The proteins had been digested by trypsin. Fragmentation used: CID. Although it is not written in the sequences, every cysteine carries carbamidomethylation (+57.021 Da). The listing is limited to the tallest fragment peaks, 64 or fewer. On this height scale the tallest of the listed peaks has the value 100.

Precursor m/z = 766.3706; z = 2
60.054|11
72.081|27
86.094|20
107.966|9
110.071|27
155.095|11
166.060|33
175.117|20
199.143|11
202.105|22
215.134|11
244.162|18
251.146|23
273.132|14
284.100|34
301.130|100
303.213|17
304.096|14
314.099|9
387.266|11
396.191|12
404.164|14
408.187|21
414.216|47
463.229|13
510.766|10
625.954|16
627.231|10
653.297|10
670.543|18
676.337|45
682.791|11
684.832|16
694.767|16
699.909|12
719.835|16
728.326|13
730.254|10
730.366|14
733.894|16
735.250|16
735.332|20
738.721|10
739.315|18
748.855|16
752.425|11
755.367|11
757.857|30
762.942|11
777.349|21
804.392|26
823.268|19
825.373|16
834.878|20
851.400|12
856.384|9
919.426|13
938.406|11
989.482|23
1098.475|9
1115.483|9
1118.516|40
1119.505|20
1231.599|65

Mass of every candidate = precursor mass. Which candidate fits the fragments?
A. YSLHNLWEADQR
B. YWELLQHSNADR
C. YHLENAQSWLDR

Candidate C. The matched b and y ions number 2 for A, 2 for B and 11 for C.

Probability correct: 99%
Fragment matches: y_1 (175.117), y_5 (676.337), y_6 (804.392), y_8 (989.482), y_9 (1118.516), y_10 (1231.599), y_11^2 (684.832), b_2 (301.130), b_3 (414.216), b_6 (728.326), b_7 (856.384), a_2 (273.132), parent-NH3^2 (757.857), L/I immonium (86.094), H immonium (110.071)